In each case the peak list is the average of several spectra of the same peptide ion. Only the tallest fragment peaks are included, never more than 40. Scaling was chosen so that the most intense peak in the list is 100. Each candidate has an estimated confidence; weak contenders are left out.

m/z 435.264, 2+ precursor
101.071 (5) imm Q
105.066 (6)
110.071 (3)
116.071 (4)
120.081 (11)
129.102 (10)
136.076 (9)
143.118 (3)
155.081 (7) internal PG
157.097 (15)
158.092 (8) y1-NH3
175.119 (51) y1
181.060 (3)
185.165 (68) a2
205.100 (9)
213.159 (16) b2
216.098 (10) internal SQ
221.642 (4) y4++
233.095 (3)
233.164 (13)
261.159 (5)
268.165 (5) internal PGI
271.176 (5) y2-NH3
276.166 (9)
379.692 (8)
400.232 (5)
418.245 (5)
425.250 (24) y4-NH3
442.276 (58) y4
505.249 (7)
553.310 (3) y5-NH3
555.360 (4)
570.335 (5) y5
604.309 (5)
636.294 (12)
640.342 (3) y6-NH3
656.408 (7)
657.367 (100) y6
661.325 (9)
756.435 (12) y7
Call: LVSQPGIR, probability 99%
Explained intensity: 70% | Backbone bonds with an ion: 5 of 7 | Order not shown by the fragments: P5-I7

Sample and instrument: The sample material stems from Escherichia coli. Acquired with HCD fragmentation.